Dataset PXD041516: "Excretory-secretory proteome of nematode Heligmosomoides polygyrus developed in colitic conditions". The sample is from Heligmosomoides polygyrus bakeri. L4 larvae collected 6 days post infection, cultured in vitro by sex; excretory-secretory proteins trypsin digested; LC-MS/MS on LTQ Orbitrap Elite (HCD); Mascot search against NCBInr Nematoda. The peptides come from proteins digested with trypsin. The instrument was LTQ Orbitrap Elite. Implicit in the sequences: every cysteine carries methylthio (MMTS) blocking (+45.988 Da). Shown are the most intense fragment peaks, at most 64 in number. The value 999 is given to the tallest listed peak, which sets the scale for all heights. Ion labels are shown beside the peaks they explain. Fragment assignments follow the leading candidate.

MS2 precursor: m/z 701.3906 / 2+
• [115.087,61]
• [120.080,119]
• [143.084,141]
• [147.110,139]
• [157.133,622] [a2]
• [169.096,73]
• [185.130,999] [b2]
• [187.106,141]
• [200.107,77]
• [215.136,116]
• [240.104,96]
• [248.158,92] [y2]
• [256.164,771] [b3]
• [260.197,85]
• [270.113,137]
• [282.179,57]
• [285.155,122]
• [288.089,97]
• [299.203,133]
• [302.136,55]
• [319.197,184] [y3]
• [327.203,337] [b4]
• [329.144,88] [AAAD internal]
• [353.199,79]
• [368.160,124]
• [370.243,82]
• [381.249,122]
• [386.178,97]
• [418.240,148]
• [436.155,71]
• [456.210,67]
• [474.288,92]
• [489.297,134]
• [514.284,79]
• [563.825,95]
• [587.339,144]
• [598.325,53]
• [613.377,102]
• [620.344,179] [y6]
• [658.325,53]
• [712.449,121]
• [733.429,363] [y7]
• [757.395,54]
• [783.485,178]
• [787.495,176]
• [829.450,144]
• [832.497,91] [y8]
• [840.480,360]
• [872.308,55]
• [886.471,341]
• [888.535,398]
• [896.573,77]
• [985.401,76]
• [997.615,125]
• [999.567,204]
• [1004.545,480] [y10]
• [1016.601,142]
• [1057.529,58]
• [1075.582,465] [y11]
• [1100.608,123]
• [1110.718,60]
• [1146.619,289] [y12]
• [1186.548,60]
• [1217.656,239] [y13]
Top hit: ALAAADGVLMAVATK
Assignment confidence: near certain, 99%
Modified residues: none
Share of listed intensity explained: 47%
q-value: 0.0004
Protein: SERPIN domain-containing protein (HPBE_LOCUS3451, A0A183FBA8)
Position in protein: 62-76
Protein's organism: Heligmosomoides polygyrus
Neutral mass: 1400.767 Da
Order not fixed by the main ion series: A1-L2, D6-G7, M10-V12, T14-K15